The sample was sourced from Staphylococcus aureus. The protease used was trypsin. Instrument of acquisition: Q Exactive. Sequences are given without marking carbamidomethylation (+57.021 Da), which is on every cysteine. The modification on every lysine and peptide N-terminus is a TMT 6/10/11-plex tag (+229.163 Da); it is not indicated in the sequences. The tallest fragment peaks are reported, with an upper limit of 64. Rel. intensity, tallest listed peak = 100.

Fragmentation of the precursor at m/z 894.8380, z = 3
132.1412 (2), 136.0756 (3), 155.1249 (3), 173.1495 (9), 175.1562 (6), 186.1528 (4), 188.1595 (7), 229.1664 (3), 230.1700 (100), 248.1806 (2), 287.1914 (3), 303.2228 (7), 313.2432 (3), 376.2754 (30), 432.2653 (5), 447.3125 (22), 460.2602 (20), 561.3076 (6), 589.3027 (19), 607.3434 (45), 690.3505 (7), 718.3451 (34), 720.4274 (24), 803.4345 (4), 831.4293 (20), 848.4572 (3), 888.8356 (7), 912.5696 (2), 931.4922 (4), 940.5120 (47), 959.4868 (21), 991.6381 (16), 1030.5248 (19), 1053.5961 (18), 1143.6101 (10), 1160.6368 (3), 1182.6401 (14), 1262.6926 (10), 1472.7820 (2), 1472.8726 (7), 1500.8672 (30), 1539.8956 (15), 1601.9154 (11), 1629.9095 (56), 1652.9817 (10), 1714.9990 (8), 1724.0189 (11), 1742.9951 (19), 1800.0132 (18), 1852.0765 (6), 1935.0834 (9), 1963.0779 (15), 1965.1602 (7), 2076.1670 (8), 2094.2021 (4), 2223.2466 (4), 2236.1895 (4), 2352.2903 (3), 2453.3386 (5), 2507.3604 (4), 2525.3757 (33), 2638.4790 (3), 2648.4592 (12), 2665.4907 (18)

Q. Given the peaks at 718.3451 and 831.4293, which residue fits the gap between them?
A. Gap: 113.0842 | Match: leucine or isoleucine (L/I) | Residue mass: 113.0841

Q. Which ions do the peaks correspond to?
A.
376.2754  y1
447.3125  y2
607.3434  y3
720.4274  y4
940.5120  y6
1053.5961  y7
1182.6401  y8
1539.8956  y9
1652.9817  y10
1724.0189  y11
1852.0765  y12
1965.1602  y13
2094.2021  y14
2223.2466  y15
2352.2903  y16
460.2602  b2
589.3027  b3
718.3451  b4
831.4293  b5
959.4868  b6
1030.5248  b7
1143.6101  b8
1500.8672  b9
1629.9095  b10
1742.9951  b11
1800.0132  b12
1963.0779  b13
2076.1670  b14
2236.1895  b15
303.2228  a1
432.2653  a2
561.3076  a3
690.3505  a4
803.4345  a5
931.4922  a6
1472.8726  a9
1601.9154  a10
1714.9990  a11
1935.0834  a13
888.8356  p-H2O^3+
136.0756  immonium Y
230.1700  tag ion

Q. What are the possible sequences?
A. TEEELQALKEIGYICAK (0.99)

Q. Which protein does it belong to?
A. Methionine aminopeptidase (map, P0A078), residues 5 to 21.

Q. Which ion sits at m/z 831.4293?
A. That's b5 at m/z 831.4293, in other words the first 5 residues (TEEEL), charge 1+.